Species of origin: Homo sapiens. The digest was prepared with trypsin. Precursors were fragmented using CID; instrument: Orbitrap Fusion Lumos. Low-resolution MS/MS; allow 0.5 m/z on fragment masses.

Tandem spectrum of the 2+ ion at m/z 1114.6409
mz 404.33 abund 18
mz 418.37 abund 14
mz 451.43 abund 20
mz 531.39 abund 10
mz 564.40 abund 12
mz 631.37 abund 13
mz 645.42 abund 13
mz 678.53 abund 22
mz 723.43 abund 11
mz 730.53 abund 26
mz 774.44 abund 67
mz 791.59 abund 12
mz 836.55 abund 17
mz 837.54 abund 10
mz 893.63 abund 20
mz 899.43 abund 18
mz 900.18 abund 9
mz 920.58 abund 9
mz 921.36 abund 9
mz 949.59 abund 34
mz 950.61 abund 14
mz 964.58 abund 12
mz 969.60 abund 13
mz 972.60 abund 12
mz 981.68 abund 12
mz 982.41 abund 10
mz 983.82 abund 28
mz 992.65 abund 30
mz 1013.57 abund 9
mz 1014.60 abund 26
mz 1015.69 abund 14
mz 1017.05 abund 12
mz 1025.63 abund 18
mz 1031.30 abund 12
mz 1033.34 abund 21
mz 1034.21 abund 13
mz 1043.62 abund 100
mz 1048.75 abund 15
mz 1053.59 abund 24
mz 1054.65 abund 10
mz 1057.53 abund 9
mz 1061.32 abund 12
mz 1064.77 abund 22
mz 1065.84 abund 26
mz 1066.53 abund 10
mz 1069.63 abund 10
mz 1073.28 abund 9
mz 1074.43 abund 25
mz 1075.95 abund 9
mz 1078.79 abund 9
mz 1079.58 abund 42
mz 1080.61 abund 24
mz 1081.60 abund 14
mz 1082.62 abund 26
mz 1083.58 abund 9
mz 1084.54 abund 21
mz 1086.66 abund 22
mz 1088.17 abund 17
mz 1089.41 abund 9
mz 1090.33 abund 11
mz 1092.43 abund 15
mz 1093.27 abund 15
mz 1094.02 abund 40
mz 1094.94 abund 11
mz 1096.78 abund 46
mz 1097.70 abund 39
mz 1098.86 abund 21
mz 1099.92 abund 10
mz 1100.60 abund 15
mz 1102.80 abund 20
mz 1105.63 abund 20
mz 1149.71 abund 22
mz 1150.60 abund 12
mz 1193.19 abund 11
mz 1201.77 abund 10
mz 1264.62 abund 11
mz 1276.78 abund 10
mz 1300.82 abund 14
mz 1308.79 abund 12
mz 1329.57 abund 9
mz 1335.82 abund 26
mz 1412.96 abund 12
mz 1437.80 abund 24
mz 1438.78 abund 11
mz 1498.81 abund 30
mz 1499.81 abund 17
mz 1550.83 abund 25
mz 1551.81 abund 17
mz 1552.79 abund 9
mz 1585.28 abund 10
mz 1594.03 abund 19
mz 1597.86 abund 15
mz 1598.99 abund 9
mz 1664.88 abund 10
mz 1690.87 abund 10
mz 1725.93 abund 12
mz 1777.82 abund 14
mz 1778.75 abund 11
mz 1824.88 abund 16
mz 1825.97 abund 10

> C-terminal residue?
The residue is lysine (K).

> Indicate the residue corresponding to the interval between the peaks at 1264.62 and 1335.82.
Subtraction gives 71.20, which matches the residue mass of alanine (A) (71.04).

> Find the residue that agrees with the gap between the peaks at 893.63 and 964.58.
The gap comes to 70.95. The residue that fits is alanine (A), residue mass 71.04.

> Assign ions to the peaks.
451.43 = y1, 564.40 = y2, 678.53 = y3, 791.59 = y4, 920.58 = y5, 1048.75 = y6, 1149.71 = y7, 1264.62 = y8, 1335.82 = y9, 1498.81 = y10, 1597.86 = y11, 1725.93 = y12, 404.33 = b1, 631.37 = b3, 730.53 = b4, 893.63 = b5, 964.58 = b6, 1079.58 = b7, 1308.79 = b9, 1437.80 = b10, 1550.83 = b11, 1664.88 = b12, 774.44 = y4-17, 1105.63 = prec-18^2, 1080.61 = b7 isotope, 1150.60 = y7 isotope, 1438.78 = b10 isotope, 1499.81 = y10 isotope, 1551.81 = b11 isotope, 1598.99 = y11 isotope

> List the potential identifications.
[TMTpro]-VVQVYADTQEINLK[TMTpro]
Confidence in the match: 0.99